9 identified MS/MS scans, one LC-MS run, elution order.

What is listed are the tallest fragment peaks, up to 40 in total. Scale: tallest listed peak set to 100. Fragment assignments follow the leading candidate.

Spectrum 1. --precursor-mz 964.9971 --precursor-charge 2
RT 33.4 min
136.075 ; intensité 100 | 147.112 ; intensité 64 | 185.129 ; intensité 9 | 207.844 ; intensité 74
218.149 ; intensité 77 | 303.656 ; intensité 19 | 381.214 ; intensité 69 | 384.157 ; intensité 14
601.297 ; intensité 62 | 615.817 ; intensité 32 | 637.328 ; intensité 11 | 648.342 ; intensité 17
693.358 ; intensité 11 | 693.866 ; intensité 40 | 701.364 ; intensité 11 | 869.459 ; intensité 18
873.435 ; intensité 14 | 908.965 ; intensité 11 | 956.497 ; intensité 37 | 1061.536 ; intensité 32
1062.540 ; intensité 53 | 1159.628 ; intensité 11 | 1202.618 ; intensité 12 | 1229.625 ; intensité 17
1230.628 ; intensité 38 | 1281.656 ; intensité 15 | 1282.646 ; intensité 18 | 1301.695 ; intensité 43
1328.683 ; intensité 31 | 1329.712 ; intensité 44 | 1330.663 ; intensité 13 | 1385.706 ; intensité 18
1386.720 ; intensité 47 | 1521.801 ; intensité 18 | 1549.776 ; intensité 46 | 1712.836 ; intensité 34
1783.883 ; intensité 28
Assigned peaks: y1 (147.112) | y2 (218.149) | y3 (381.214) | y5 (601.297) | y13 (1281.656) | b2 (185.129) | b6 (648.342) | b11 (1061.536) | b13 (1229.625) | b14 (1328.683) | b15 (1385.706) | b15^2 (693.358) | prec-17^2 (956.497) | int GYY (384.157) | immonium Y (136.075)
What it could be:
- LAYSGRPASASPAVGYYAK (secure)
Mods: none
Bonds covered: 9 of 18

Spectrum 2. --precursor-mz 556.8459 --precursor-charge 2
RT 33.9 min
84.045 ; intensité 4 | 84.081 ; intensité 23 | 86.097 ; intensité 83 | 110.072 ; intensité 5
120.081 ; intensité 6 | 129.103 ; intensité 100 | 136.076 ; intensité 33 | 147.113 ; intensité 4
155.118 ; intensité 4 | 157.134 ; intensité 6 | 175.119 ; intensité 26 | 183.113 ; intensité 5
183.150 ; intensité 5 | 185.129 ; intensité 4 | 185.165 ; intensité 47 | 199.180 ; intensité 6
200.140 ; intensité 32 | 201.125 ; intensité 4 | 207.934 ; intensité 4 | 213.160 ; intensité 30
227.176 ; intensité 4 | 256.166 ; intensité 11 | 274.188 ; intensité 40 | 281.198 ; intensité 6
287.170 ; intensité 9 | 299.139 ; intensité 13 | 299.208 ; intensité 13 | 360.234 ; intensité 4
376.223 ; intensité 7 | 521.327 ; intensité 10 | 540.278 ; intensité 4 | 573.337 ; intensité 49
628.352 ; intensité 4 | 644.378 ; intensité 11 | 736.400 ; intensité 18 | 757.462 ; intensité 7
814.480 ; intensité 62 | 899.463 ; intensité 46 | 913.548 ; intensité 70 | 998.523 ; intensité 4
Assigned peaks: y1 (175.119) | y5 (644.378) | y6 (757.462) | y7 (814.480) | y8 (913.548) | y9^2 (521.327) | b2 (200.140) | b3 (299.208) | b2-17 (183.113) | b3-18 (281.198) | immonium E-18 (84.045) | immonium K-17 (84.081) | immonium L/I (86.097)
What it could be:
- AKVGLNELLR (secure)
Mods: none
Bonds covered: 6 of 9
Likely co-fragmented peptide: LVYYPTVTR, charge 2, m/z 556.31; its peaks: b2 (213.160) | b3 (376.223) | y5 (573.337) | y6 (736.400) | y7 (899.463)

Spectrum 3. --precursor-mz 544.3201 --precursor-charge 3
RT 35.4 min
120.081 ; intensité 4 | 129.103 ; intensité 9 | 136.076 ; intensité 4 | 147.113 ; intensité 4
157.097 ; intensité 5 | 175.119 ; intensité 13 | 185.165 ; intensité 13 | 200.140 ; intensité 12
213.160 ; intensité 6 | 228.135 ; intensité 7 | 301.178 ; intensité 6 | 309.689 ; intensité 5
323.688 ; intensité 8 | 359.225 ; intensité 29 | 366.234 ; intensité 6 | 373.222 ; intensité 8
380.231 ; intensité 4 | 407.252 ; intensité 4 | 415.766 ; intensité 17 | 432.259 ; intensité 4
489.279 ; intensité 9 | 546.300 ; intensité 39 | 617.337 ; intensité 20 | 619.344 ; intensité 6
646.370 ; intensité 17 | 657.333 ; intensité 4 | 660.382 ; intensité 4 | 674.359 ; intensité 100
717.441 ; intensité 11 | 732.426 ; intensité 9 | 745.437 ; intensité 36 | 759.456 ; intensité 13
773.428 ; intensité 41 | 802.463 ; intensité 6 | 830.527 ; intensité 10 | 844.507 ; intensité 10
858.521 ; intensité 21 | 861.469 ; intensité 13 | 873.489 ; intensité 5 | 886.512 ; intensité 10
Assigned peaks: y1 (175.119) | y4 (432.259) | y5 (489.279) | y6 (546.300) | y7 (617.337) | y8 (674.359) | y9 (773.428) | y10 (886.512) | b5 (646.370) | b5^2 (323.688) | b6 (745.437) | b6^2 (373.222) | b7 (858.521) | y8-17 (657.333) | a6 (717.441) | a7 (830.527) | int VG-28 (129.103) | int VG (157.097) | int VI-28 (185.165) | int VI (213.160) | int VGA (228.135) | immonium F (120.081)
What it could be:
- RKFDVVIVGAGGSGLR (secure)
Mods: none
Bonds covered: 9 of 15

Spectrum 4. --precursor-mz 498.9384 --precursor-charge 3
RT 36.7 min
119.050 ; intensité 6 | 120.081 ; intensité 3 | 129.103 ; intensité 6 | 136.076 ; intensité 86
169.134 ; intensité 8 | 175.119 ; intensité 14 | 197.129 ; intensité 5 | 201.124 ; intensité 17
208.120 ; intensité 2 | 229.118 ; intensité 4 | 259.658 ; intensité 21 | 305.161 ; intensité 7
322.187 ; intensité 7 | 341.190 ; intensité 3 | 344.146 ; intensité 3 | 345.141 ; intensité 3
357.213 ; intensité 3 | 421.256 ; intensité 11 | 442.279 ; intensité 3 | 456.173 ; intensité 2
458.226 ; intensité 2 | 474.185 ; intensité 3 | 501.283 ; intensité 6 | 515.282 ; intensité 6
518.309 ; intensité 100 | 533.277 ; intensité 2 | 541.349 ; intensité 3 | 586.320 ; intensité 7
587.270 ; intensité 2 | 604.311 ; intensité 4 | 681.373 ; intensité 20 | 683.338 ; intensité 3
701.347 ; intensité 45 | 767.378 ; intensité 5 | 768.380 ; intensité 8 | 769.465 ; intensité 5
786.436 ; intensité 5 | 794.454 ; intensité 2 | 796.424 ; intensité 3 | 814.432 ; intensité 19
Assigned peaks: y1 (175.119) | y2 (322.187) | y3 (421.256) | y4 (518.309) | y4^2 (259.658) | y5 (681.373) | y5^2 (341.190) | y6 (794.454) | b3 (357.213) | b5 (515.282) | b6 (586.320) | b7 (701.347) | b8 (814.432) | y2-17 (305.161) | y4-17 (501.283) | b7-18 (683.338) | b8-18 (796.424) | a8 (786.436) | int PV-28 (169.134) | int PV (197.129) | int VE-28 (201.124) | int VE (229.118) | int SAAD (345.141) | immonium F (120.081) | immonium Y (136.076)
What it could be:
- KVESAADIYPVFR (secure)
Mods: none
Bonds covered: 9 of 12

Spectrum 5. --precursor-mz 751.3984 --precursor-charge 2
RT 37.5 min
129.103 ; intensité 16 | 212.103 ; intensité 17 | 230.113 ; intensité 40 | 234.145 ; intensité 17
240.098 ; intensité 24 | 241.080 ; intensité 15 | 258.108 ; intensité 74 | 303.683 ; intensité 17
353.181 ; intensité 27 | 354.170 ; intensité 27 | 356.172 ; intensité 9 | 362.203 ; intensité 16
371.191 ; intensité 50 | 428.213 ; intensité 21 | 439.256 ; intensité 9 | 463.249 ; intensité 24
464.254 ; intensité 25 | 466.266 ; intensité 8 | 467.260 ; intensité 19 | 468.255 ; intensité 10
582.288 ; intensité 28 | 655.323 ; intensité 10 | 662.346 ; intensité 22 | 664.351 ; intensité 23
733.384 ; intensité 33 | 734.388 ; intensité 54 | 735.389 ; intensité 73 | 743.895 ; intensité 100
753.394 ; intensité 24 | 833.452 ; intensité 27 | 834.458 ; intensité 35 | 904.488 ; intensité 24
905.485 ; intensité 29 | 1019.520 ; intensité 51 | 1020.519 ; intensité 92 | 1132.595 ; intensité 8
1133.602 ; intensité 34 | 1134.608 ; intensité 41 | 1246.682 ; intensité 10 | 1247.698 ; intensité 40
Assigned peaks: y2 (234.145) | y4 (362.203) | y5 (463.249) | y7 (662.346) | y8 (733.384) | b2 (258.108) | b3 (371.191) | y1-18 (129.103) | b2-18 (240.098) | b2-17 (241.080) | b3-18 (353.181) | b4-18 (466.266) | a2 (230.113)
What it could be:
- QELIDAVAAQTGASK (secure)
Mods: none
Bonds covered: 7 of 14

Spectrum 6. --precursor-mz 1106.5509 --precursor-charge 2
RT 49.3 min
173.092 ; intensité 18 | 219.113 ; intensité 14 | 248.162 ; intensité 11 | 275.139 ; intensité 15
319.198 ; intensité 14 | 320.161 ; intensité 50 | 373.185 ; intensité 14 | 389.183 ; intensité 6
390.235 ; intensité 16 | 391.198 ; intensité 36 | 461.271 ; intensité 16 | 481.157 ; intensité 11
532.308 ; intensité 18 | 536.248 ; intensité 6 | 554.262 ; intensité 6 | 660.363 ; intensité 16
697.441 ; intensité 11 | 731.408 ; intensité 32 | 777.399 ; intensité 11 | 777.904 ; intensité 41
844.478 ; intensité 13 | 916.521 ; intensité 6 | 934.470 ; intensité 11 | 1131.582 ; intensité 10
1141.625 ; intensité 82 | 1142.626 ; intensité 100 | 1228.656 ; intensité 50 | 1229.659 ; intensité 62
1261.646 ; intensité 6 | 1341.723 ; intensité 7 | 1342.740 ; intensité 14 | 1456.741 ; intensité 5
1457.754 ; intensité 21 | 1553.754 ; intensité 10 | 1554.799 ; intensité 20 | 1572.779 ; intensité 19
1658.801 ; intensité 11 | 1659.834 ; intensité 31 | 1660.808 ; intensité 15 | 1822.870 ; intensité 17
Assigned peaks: y2 (248.162) | y3 (319.198) | y4 (390.235) | y5 (461.271) | y6 (532.308) | y7 (660.363) | y8 (731.408) | y9 (844.478) | y12 (1141.625) | y13 (1228.656) | y14 (1341.723) | y15 (1456.741) | y17 (1658.801) | b2 (173.092) | b3 (320.161) | b4 (391.198) | b5 (554.262) | b18 (1822.870) | y16-18 (1553.754) | y16-18^2 (777.399) | b4-18 (373.185) | b5-18 (536.248) | int AF (219.113) | int YSDD (481.157) | y12 13C (1142.626) | y13 13C (1229.659)
What it could be:
- TAFAYSDDLSPEAIAQAAAATK (secure)
Mods: none
Bonds covered: 16 of 21

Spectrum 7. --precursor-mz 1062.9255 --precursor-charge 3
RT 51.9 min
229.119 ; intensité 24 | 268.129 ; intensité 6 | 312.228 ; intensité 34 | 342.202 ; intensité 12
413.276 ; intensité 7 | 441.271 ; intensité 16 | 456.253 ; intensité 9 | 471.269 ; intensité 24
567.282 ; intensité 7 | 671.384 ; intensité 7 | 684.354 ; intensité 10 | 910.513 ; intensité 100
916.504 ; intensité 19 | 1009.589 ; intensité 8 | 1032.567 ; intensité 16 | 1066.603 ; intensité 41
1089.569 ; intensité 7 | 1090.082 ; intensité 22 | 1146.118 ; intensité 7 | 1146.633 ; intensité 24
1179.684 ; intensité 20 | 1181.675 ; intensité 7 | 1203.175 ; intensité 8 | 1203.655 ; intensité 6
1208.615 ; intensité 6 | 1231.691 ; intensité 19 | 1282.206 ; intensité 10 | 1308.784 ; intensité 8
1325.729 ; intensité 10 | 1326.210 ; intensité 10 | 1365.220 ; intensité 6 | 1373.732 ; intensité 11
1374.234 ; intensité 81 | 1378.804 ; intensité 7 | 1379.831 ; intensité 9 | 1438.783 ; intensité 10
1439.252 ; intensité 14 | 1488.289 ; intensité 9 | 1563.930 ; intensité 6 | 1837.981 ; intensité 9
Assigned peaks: y4 (471.269) | y6 (671.384) | y9 (910.513) | y11 (1066.603) | y12 (1179.684) | y14 (1378.804) | y23^2 (1146.118) | y28^2 (1373.732) | b3 (312.228) | b4 (441.271) | b10 (1009.589) | b22^2 (1089.569) | y28-17^2 (1365.220) | a4 (413.276) | int VE (229.119) | int IVE (342.202)
What it could be:
- VIVEPSTGLLDAQADDLAAKIGVPAASIPQAR (probable)
Mods: none
Bonds covered: 11 of 31

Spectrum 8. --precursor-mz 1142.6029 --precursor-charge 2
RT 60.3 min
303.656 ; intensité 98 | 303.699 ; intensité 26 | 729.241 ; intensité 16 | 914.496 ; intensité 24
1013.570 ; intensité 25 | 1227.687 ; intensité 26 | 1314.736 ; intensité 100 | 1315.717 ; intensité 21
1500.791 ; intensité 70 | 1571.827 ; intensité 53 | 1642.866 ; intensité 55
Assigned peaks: y8 (914.496) | y9 (1013.570) | y11 (1227.687) | y12 (1314.736) | y13 (1500.791) | y14 (1571.827) | y15 (1642.866)
What it could be:
- VAEGGDIAAWSTLVQELAQVAR (probable)
Mods: none
Bonds covered: 7 of 21

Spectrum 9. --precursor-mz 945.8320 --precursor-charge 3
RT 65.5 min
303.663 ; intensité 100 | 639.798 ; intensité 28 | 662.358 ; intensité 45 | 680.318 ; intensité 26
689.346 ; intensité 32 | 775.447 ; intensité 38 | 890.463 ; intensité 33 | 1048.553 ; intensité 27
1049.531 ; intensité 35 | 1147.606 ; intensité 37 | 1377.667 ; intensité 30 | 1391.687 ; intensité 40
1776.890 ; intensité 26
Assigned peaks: y6 (662.358) | y7 (775.447) | y8 (890.463) | y10 (1048.553) | y11 (1147.606) | b12^2 (639.798) | b13 (1377.667) | b13^2 (689.346) | b13-18^2 (680.318)
What it could be:
- KFNEAASSLDNTVVIVVSADLPFAATR (probable)
Mods: none
Bonds covered: 7 of 26

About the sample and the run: The sample was taken from Burkholderia sp. H5.7(2011). Two Burkholderia strains isolated from uranium-contaminated soil were grown in microcosms with or without uranyl nitrate to study how they cope with uranium stress. Cell proteomes from treated and untreated cultures at day 1, the time of maximum uranium depletion, were compared by label-free shotgun proteomics alongside genome sequencing. Sample details: strain: SRS-46; genome: SAMN08567954; material: cells; treatment: untreated (no uranium); dose: 0 µM uranium; time: 1 day; medium: 4 M medium with 0.04% yeast extract. The digestion used trypsin. These spectra were measured on Q Exactive.